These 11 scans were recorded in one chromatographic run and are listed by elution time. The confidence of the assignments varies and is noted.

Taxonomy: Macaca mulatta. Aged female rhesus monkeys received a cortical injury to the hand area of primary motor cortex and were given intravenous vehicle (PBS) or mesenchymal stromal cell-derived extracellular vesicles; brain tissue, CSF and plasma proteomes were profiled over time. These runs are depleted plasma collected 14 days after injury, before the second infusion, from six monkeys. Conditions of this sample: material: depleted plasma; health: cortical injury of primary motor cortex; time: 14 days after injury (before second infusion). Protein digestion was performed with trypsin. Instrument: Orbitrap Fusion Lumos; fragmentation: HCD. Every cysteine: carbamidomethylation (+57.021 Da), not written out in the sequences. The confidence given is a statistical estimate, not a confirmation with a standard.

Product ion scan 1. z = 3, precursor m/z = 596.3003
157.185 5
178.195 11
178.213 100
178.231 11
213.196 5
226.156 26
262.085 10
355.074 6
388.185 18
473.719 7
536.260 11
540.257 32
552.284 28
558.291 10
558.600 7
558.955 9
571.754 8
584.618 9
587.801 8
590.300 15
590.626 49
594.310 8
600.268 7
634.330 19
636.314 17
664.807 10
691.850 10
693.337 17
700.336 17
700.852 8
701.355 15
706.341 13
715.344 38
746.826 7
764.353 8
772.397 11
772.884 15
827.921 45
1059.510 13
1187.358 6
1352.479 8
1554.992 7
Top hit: no peptide assigned

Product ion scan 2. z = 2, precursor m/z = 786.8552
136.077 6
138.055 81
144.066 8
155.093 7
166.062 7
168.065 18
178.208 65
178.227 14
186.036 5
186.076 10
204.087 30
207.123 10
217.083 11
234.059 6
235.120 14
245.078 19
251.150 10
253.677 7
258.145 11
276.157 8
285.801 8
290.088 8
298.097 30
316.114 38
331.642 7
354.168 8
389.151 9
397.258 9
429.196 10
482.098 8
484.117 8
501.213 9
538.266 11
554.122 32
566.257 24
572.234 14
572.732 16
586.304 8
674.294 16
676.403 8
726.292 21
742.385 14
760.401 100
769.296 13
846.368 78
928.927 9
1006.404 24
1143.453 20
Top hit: not identified

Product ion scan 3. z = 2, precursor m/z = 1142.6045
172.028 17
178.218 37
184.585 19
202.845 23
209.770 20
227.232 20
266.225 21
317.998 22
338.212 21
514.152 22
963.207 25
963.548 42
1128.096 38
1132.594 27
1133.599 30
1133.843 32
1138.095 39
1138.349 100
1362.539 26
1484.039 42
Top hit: no confident match

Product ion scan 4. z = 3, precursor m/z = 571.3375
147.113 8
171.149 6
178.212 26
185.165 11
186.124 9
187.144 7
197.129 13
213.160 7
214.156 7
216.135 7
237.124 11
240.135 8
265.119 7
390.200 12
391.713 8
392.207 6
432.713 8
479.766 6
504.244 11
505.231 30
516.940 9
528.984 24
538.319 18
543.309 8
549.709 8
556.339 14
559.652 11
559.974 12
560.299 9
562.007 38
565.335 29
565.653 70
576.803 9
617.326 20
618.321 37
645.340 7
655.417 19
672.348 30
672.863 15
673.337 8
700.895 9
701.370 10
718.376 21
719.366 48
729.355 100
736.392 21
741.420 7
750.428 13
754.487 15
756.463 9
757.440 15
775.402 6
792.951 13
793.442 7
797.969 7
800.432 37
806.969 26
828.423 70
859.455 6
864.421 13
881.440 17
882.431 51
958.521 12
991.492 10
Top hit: not identified
A peptide near this m/z would explain some peaks: LRTEGDGVYTLNNEK (3+), giving y1+ 147.113, y3+ 390.200, y4+ 504.244, y5+ 617.326, y6+ 718.376, b7+ 729.355, b8+ 828.423, y7+ 881.440

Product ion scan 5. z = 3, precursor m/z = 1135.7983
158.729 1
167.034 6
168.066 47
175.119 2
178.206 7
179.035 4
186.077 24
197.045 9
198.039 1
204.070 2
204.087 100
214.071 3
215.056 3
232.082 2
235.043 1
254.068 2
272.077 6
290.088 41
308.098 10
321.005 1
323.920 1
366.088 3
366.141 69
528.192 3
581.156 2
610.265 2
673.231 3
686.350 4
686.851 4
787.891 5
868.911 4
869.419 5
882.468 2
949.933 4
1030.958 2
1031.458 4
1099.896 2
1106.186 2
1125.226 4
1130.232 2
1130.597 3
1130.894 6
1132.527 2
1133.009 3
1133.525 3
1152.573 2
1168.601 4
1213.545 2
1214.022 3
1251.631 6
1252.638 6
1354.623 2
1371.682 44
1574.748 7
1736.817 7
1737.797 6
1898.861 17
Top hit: unassigned

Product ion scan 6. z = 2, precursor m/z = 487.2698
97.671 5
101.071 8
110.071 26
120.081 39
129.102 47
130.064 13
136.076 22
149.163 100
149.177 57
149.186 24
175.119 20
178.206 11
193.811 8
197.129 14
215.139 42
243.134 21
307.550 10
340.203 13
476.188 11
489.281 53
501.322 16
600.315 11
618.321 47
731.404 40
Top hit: IEISELNR
Estimated confidence: 65%
Alternatives: ELLESLNR - 5%
Peak annotations, taking the likeliest candidate:
618.321	y5+
215.139	a2+
731.404	y6+
243.134	b2+
175.119	y1+
600.315	y5-H2O+

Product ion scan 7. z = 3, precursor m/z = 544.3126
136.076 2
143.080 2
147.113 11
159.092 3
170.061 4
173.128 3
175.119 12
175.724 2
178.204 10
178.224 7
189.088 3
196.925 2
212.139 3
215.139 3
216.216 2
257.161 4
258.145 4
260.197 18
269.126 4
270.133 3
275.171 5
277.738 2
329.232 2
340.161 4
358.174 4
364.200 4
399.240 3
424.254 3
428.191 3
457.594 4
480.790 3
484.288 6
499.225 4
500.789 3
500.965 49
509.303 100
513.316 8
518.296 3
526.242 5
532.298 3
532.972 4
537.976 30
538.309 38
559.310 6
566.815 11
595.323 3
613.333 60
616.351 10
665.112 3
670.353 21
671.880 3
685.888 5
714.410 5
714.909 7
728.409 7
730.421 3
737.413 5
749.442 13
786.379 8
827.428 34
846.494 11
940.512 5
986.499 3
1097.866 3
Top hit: unknown

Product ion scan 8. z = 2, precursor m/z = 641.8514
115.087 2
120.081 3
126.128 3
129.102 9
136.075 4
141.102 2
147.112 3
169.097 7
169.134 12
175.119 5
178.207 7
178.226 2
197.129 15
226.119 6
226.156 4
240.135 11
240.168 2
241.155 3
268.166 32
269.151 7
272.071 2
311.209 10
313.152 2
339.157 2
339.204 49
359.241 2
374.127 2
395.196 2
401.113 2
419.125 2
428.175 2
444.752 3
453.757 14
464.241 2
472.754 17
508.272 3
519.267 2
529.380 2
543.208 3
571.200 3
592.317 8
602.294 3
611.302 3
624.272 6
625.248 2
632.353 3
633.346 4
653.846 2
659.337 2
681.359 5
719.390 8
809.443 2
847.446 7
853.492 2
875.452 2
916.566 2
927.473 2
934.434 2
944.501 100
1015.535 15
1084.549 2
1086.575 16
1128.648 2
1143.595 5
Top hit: no reliable match

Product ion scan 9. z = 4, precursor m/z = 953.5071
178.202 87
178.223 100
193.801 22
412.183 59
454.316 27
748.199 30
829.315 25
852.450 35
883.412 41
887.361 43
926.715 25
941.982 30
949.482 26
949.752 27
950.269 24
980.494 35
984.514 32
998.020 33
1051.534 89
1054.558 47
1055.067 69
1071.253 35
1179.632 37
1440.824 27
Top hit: no confident match

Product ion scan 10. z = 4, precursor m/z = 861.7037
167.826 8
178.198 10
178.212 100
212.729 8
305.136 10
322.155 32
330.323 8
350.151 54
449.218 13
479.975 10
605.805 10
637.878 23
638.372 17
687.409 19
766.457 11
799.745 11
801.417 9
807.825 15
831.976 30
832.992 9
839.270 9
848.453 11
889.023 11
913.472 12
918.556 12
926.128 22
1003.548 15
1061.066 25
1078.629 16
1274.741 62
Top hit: no reliable match

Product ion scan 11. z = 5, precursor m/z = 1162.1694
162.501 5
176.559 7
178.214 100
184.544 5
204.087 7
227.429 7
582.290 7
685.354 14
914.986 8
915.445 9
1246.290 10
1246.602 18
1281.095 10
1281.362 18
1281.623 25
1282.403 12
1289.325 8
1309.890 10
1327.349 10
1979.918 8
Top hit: unidentified